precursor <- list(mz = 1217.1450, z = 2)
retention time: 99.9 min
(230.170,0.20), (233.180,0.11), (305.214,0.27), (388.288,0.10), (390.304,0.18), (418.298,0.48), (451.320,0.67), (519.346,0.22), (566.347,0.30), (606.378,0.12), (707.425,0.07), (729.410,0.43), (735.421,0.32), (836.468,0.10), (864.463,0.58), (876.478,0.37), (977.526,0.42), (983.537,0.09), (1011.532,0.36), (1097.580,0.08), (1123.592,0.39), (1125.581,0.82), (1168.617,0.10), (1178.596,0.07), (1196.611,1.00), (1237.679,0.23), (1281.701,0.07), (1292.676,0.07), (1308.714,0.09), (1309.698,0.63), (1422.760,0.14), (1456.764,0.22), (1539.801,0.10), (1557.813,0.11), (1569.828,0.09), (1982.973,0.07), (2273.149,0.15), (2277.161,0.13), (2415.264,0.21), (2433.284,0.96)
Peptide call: [TMTpro]-LTSEEFNAIFTFYDK[TMTpro] [confident, 99%]
Chemical formula: C102[13C]14H171N19[15N]4O33
Error: -0.3 ppm
Intensity explained: 88%
Backbone bonds with an ion: 14 of 14
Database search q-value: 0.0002
Source protein: Calretinin (Calb2, P47728)
Protein's organism: Rattus norvegicus
Precursor neutral mass: 2432.275 Da
Labelled peaks:
305.214: whole tag
390.304: a1
418.298: b1
451.320: y1
519.346: b2
566.347: y2
606.378: b3
707.425: a4
729.410: y3
735.421: b4
836.468: a5
864.463: b5
876.478: y4
977.526: y5
983.537: a6
1011.532: b6
1097.580: a7
1125.581: b7
1168.617: a8
1178.596: b8-H2O
1196.611: b8
1237.679: y7
1281.701: a9
1292.676: b9-NH3
1308.714: y8
1309.698: b9
1422.760: y9
1456.764: b10
1539.801: b11-H2O
1557.813: b11
1569.828: y10
1982.973: b14
2433.284: precursor

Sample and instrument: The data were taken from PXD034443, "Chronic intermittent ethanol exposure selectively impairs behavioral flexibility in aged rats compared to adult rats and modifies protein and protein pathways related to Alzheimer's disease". The sample material stems from Rattus norvegicus. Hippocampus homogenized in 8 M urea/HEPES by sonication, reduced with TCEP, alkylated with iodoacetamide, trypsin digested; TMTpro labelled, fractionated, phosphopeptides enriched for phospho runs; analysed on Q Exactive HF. Conditions of this sample: material: hippocampus; time: aged (70 weeks old at start); tmt mix: ethanol gavage and water gavage rats; fraction: 10. The peptides result from digestion with trypsin. The mass spectrometer used for acquisition was Q Exactive HF.